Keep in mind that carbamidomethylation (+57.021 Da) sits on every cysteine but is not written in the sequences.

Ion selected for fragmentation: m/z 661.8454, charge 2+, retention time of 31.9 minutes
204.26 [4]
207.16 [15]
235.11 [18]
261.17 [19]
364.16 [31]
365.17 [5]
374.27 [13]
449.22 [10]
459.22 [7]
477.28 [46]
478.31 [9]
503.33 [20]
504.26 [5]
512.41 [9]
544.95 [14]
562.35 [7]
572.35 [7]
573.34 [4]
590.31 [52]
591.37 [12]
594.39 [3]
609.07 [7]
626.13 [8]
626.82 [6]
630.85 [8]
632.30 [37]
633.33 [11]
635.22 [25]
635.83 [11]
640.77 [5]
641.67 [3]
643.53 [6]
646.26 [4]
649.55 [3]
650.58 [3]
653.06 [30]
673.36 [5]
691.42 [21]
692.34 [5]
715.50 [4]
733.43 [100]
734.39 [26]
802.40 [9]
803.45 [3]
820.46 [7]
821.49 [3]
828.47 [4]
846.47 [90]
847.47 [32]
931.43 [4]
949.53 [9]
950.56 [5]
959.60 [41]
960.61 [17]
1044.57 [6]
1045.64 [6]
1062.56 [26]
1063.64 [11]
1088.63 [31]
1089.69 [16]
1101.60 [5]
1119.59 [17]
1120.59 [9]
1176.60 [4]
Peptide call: SFEIITEELGGK
Match probability: 99%
Mods: none | Precursor error: -0.2 ppm | Intensity explained: 88% | Neutral mass: 1321.676 Da | Order taken from the database: S1-F2
Identified fragments: 204.26 y2, 207.16 a2, 235.11 b2, 261.17 y3, 364.16 b3, 365.17 b3 M+1, 374.27 y4, 449.22 a4, 459.22 b4-H2O, 477.28 b4, 478.31 b4 M+1, 503.33 y5, 504.26 y5 M+1, 544.95 y10 2+, 562.35 a5, 572.35 b5-H2O, 590.31 b5, 591.37 b5 M+1, 632.30 y6, 633.33 y6 M+1, 653.06 precursor-H2O 2+, 673.36 b6-H2O, 691.42 b6, 692.34 b6 M+1, 715.50 y7-H2O, 733.43 y7, 734.39 y7 M+1, 802.40 b7-H2O, 820.46 b7, 821.49 b7 M+1, 828.47 y8-H2O, 846.47 y8, 847.47 y8 M+1, 931.43 b8-H2O, 949.53 b8, 950.56 b8 M+1, 959.60 y9, 960.61 y9 M+1, 1044.57 b9-H2O, 1062.56 b9, 1063.64 b9 M+1, 1088.63 y10, 1089.69 y10 M+1, 1101.60 b10-H2O, 1119.59 b10, 1120.59 b10 M+1, 1176.60 b11

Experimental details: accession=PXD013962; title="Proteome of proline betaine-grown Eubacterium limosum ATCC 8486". The sample was taken from Eubacterium limosum. Experimental condition: strain: ATCC 8486; material: cells; medium: defined medium with 50 mM proline betaine; treatment: growth substrate proline betaine. Protein digestion was performed with trypsin. The peptides were measured on Orbitrap Fusion. Fragments were measured at unit resolution, so match them within 0.5 m/z.